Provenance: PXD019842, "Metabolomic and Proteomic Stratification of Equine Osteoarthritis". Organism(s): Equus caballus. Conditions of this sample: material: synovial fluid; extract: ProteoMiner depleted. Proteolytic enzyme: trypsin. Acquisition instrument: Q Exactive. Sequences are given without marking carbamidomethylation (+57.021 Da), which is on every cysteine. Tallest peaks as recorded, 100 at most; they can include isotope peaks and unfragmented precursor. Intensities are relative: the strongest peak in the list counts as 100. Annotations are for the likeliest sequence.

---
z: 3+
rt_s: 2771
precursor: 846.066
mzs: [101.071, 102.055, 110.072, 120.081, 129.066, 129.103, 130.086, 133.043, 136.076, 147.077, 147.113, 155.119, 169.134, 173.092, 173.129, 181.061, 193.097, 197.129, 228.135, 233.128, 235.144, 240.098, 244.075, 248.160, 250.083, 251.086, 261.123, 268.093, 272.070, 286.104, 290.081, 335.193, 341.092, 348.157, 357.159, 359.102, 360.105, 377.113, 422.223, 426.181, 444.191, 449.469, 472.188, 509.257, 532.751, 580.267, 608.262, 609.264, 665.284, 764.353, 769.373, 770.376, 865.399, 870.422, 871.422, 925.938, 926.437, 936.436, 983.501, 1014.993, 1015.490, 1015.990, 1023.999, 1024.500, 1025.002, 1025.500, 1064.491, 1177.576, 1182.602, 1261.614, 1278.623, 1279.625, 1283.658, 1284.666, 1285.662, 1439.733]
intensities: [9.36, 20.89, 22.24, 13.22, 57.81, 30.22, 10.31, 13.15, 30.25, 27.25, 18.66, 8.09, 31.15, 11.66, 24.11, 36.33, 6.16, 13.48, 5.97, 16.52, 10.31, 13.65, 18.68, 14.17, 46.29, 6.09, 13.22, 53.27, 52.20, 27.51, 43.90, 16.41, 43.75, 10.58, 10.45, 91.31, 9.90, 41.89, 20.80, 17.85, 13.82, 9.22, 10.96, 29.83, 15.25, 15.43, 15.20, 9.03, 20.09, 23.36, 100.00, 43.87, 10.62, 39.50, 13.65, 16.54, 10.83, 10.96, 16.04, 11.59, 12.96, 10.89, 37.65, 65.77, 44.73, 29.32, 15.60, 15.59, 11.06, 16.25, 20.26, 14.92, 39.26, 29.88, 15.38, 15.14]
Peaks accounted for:
- y1+, 147.113
- y2+, 248.160
- y3+, 335.193
- y4+, 422.223
- y5+, 509.257
- y7+, 769.373
- y8+, 870.422
- y9+, 983.501
- y11+, 1182.602
- y12+, 1283.658
- y14+, 1439.733
- y18++, 925.938
- y20++, 1023.999
- b2+, 290.081
- b3+, 377.113
- y1-H2O+, 129.103
- y1-NH3+, 130.086
- y20-H2O++, 1014.993
- b2-H2O+, 272.070
- b3-H2O+, 359.102
- b4-H2O+, 472.188
- a1+, 102.055
- PV-CO internal, 169.134
- TA internal, 173.092
- PV internal, 197.129
- PY-CO internal, 233.128
- PY internal, 261.123
- PYS internal, 348.157
- PVC internal, 357.159
- PVCGGH internal, 608.262
- imm Q, 101.071
- imm H, 110.072
- imm C(cam), 133.043
- imm Y, 136.076
- b3-H2O+ M+1, 360.105
- PVCGGH internal M+1, 609.264
- y7+ M+1, 770.376
- y8+ M+1, 871.422
- y18++ M+1, 926.437
- y20-H2O++ M+1, 1015.490
- y20-H2O++ M+2, 1015.990
- y20++ M+1, 1024.500
- y20++ M+2, 1025.002
- y20++ M+3, 1025.500
- y12+ M+1, 1284.666
- y12+ M+2, 1285.662
ID: ECSIPVCGGHGVTAQLTPYSSSTK (99%)
Modified residues: only the fixed ones | Chemical formula: C106H170N30O38S2 | Monoisotopic mass: 2535.1734 Da | Matched intensity: 66% | Bonds covered: 15 of 23 | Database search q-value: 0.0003 | Specificity: one end was not made by the enzyme | Residues whose order the peaks leave open: E1-C2, P5-V6, C7-H10, G11-V12, A14-Q15, P18-Y19